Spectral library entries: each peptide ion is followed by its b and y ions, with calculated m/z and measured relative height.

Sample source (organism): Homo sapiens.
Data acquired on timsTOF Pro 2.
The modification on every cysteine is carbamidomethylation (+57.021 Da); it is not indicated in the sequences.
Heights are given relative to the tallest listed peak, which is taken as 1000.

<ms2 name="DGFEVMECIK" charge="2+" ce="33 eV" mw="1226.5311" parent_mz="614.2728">
<MZ>320.124 449.167 549.270 680.311 779.379 908.422</MZ>
<rel>630 759 478 1000 462 430</rel>
<ann>"b3" "b4" "y4" "y5" "y6" "y7"</ann>
</ms2>

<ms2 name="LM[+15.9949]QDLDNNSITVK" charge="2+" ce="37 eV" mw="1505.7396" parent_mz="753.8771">
<MZ>246.181 261.127 347.229 389.185 460.313 504.212 547.345 617.296 661.388 732.323 775.431 846.366 890.458 960.409 1047.441 1118.569 1246.627 1360.641</MZ>
<rel>52 459 589 563 554 628 273 693 351 662 385 372 1000 476 463 580 554 597</rel>
<ann>"y2" "b2" "y3" "b3" "y4" "b4" "y5" "b5" "y6" "b6" "y7" "b7" "y8" "b8" "b9" "y10" "y11" "b12"</ann>
</ms2>

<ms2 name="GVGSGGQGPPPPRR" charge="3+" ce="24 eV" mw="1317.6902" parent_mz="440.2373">
<MZ>388.730 481.270 509.781 525.326 553.297 572.797 581.807 719.431 776.453</MZ>
<rel>444 534 706 433 403 417 1000 251 294</rel>
<ann>"y7²⁺" "y9²⁺" "y10²⁺" "y4" "y11²⁺" "b13²⁺" "y12²⁺" "y6" "y7"</ann>
</ms2>

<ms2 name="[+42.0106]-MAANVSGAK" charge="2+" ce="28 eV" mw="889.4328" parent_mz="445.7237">
<MZ>218.150 275.171 362.203 430.175 575.315 646.352 717.389</MZ>
<rel>1000 635 847 735 871 547 912</rel>
<ann>"y2" "y3" "y4" "b4" "y6" "y7" "y8"</ann>
</ms2>